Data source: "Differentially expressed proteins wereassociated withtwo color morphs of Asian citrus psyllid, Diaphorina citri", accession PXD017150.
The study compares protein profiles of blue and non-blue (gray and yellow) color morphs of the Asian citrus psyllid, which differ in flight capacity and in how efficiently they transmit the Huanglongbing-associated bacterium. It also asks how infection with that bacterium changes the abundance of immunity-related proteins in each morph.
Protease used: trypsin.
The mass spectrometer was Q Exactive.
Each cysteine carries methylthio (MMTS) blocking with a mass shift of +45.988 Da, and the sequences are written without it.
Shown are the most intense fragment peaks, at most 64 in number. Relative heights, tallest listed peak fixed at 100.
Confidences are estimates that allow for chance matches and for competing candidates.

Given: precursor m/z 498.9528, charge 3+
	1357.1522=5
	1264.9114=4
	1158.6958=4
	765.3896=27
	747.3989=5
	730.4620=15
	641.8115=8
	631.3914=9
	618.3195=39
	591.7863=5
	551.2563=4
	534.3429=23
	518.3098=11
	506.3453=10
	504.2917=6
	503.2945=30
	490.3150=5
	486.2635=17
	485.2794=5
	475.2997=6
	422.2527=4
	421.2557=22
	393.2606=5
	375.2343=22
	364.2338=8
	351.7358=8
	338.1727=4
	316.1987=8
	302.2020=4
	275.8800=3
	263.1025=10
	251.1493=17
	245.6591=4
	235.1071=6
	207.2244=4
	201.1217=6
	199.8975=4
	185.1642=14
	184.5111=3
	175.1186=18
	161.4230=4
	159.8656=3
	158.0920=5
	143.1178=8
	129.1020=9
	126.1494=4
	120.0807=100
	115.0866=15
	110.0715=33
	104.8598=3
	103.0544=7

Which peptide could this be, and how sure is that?
1) GLLHIPVFDQSIR [99%]

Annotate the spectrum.
175.1186 → y1
375.2343 → y3
503.2945 → y4
618.3195 → y5
765.3896 → y6
421.2557 → b4
534.3429 → b5
631.3914 → b6
316.1987 → b6^2
730.4620 → b7
158.0920 → y1-NH3
485.2794 → y4-H2O
486.2635 → y4-NH3
143.1178 → a2
393.2606 → a4
506.3453 → a5
201.1217 → internal SI
235.1071 → internal FD-CO
251.1493 → internal LH
263.1025 → internal FD
364.2338 → internal LLH
110.0715 → imm(H)
120.0807 → imm(F)